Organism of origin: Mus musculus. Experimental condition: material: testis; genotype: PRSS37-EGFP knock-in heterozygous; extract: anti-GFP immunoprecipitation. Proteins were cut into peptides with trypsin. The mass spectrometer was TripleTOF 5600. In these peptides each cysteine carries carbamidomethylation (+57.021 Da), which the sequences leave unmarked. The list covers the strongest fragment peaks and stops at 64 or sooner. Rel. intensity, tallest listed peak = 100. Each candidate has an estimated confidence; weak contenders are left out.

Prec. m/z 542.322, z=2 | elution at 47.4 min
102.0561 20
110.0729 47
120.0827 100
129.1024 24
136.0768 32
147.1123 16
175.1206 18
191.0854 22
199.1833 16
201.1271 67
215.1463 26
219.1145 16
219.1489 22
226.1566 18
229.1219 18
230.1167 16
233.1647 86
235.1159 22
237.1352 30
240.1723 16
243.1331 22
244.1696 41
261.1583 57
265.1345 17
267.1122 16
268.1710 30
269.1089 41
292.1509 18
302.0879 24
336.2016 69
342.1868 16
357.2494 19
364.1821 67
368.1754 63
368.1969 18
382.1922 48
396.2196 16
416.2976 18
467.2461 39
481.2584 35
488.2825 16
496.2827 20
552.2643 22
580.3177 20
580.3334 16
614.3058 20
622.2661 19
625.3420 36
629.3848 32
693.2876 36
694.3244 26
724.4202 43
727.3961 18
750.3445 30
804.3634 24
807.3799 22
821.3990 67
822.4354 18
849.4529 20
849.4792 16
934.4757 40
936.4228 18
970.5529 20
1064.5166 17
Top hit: LFVVHMLPK [99%]
Chemical formula: C53H86N12O10S | Calculated monoisotopic mass: 1082.6311 Da | Matched intensity: 42% | Backbone bonds with an ion: 8 of 8 | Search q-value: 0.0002 | Protein: Centrosomal protein of 72 kDa (Cep72, Q9D3R3) | Protein positions: 121-129 | Protein's organism: Mus musculus
Peak annotations:
147.1123,y1
244.1696,y2
357.2494,y3
488.2825,y4
625.3420,y5
724.4202,y6
970.5529,y8
261.1583,b2
727.3961,b6
129.1024,y1-H2O
226.1566,y2-H2O
233.1647,a2
336.2016,VVH internal
342.1868,MLP internal
368.1754,VHM internal
382.1922,HML internal
467.2461,VVHM internal
481.2584,VHML internal
110.0729,immonium H
120.0827,immonium F